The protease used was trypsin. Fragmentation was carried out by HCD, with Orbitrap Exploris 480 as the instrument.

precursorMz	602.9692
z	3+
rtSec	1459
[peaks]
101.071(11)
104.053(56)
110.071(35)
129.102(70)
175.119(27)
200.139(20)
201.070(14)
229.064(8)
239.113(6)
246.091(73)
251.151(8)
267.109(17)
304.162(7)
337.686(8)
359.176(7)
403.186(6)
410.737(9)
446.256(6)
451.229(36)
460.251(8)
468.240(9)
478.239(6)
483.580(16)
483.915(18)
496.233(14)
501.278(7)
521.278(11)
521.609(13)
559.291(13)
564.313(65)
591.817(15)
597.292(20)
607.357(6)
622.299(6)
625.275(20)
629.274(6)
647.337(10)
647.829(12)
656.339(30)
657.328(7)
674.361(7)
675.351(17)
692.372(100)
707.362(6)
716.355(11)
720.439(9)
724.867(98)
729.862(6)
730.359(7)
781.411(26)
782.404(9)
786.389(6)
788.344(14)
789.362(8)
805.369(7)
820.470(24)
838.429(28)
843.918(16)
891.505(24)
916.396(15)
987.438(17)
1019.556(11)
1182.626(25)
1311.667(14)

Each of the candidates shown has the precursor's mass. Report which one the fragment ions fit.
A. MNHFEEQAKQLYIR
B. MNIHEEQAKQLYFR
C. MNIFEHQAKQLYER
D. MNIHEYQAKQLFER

It is D, MNIHEYQAKQLFER.

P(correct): 99%
Fragment ions:
  692.37 y5
  724.87 y11++
  246.09 b2
  564.31 y4
  104.05 immonium M
  451.23 y3
  110.07 immonium H
  656.34 y10++
  838.43 y13++
  175.12 y1
  781.41 y12++
  1182.63 y9
  891.51 y7
  820.47 y6
  200.14 int(AK)
  625.28 b5
  597.29 parent-NH3+++
  483.92 y11+++ 13C
  675.35 y5-NH3
  267.11 int(HE)
  987.44 b8
  483.58 y11+++
  591.82 y9++
  916.40 b7
  788.34 b6
  496.23 b4
  1311.67 y10
  521.61 y12+++ 13C
  559.29 y13+++
  647.83 y10-NH3++
  521.28 y12+++
  716.36 y11-NH3++
  1019.56 y8
  101.07 immonium Q
  647.34 y10-H2O++
  410.74 y6++
  468.24 a4
  229.06 b2-NH3
  337.69 y5-H2O++
  251.15 int(IH)
  501.28 y8-H2O++
  674.36 y5-H2O
  304.16 y2
  359.18 b3
  622.30 b10++
  239.11 int(HE-CO)
  446.26 y7++